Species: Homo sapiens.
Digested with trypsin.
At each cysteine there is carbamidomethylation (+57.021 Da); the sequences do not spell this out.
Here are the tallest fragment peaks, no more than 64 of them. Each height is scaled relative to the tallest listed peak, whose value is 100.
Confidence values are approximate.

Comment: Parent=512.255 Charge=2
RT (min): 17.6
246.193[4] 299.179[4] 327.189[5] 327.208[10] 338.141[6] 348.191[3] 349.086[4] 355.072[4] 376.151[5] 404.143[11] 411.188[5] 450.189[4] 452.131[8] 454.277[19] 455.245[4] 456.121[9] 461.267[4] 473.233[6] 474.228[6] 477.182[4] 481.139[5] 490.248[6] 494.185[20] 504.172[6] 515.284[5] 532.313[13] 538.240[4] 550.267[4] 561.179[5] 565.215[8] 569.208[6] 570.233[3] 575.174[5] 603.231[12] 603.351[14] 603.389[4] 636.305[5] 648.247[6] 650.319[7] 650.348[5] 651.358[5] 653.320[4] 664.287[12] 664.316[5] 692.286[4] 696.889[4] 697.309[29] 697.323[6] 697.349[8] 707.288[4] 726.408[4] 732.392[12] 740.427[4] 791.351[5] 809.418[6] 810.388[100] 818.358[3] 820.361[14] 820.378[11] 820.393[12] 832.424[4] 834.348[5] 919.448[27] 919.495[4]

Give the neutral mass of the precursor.
Multiplying (m/z − 1.00728) by 2 gives a neutral mass of 1022.495 Da.

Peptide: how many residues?
It contains 8 residues.

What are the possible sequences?
NVIY[Phospho]HAVK [99%]

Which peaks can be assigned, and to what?
y4	454.277
y5	697.309
y6	810.388
b3	327.208
b4	570.233
b5	707.288
internal Y[Phospho]HA	452.131
internal IY[Phospho]HA	565.215

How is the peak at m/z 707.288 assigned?
m/z 707.288 corresponds to b5, i.e. the first 5 residues (NVIYH), charge 1+.

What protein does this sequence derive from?
Lysine-specific demethylase 3A (KDM3A, Q9Y4C1), residues 1298 to 1305.

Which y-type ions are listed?
y4, y5 and y6.